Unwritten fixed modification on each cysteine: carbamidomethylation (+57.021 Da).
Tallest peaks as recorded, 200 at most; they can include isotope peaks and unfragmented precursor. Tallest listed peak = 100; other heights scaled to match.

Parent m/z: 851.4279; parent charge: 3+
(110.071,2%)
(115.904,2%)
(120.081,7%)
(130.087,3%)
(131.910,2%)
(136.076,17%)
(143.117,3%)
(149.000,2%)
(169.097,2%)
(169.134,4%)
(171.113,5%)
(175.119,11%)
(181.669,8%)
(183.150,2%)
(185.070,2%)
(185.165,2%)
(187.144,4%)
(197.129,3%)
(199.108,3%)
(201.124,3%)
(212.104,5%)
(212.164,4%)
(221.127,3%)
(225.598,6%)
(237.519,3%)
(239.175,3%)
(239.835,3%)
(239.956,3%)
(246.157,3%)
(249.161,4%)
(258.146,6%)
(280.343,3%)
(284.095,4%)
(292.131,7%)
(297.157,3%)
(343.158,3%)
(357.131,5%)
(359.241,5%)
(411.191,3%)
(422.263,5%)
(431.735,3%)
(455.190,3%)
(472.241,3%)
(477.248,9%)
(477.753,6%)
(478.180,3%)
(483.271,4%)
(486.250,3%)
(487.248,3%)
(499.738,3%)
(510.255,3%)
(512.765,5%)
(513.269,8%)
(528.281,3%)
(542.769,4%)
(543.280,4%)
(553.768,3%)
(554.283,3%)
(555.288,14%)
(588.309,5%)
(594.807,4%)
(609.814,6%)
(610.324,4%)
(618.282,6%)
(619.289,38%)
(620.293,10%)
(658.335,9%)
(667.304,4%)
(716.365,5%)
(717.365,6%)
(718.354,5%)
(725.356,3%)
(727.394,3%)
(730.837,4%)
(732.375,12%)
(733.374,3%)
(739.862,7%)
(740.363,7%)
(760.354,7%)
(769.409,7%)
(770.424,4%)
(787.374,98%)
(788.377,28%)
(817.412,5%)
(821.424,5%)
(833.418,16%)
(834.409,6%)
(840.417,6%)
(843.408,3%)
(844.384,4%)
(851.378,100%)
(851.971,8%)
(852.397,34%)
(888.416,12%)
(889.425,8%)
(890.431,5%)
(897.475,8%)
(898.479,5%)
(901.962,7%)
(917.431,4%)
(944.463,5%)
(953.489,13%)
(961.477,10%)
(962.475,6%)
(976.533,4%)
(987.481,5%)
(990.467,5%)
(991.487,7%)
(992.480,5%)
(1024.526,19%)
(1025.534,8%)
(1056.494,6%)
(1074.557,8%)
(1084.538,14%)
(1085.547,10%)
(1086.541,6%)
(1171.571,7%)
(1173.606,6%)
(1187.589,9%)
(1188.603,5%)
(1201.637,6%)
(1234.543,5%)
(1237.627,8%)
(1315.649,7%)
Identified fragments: 175.12 y1, 246.16 y2, 619.29 y5, 732.38 y6, 833.42 y7, 961.48 y8, 1074.56 y9, 1237.63 y10, 483.27 b5, 840.42 b8, 953.49 b9, 477.25 b9^2, 1024.53 b10, 512.77 b10^2, 1187.59 b11, 1315.65 b12, 658.34 b12^2, 739.86 b13^2, 555.29 y5-64, 897.48 y8-64, 944.46 y8-17, 472.24 y8-18^2, 901.96 b16-18^2, 455.19 int YQY, 136.08 Y immonium, 477.75 b9^2 isotope, 620.29 y5 isotope, 733.37 y6 isotope, 740.36 b13^2 isotope, 898.48 y8-64 isotope, 962.48 y8 isotope, 1025.53 b10 isotope
Leading candidate: AGRPTPEMLAYQYLQTLPEM(ox)AR [0.99]
Modified residues: oxidation on M20
Intensity explained: 31%
Bonds covered: 13 of 21
From protein: Uncharacterized protein Rv1488 (Rv1488, P9WPR9)

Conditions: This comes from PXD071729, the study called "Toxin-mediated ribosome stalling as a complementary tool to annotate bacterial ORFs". The sample was taken from Mycobacterium tuberculosis H37Rv. Protease for the digest: trypsin. Measured on Orbitrap Eclipse.